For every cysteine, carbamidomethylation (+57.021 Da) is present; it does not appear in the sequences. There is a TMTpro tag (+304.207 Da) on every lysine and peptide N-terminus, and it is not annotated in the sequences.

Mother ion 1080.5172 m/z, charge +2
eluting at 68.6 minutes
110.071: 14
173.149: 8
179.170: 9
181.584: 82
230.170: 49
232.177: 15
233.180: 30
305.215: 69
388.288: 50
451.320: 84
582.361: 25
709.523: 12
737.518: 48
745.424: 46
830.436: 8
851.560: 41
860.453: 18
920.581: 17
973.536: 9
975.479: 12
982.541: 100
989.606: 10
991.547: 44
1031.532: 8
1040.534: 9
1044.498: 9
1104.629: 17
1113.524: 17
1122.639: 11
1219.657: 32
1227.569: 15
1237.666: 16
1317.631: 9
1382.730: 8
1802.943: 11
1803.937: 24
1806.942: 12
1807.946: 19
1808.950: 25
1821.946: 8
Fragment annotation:
- 305.215: whole tag
- 451.320: y1
- 582.361: y2
- 709.523: a1
- 737.518: b1
- 745.424: y3
- 851.560: b2
- 860.453: y4
- 920.581: b3-98
- 975.479: y5
- 1031.532: precursor-98^2
- 1044.498: y6-98
- 1317.631: b6-98
Proposed sequence: KNS(+79.97)S(+79.97)DDYMK, probability 99%
Formula: C68[13C]21H147N15[15N]6O33P2S; Theoretical neutral mass: 2159.0193 Da; Precursor error: +0.3 ppm; Matched intensity: 38%; Neutral mass: 2159.020 Da; Order not shown by the fragments: none

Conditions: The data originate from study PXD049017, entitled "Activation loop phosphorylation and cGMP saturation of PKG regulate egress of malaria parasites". Sample origin: Plasmodium falciparum 3D7. Conditions of this sample: strain: 3D7; material: schizonts; treatment: compound 2 for 2 h then washout for 15 min; extract: phosphopeptides (SMOAC TiO2 and Fe-NTA), high pH reversed-phase fraction; tmt mix: PKG-GFP control, pkg T695A and pkg T695E lines (rapamycin treated), 3 biological x 2 technical replicates; fraction: 4. enzyme=trypsin. Acquired on Orbitrap Eclipse with HCD.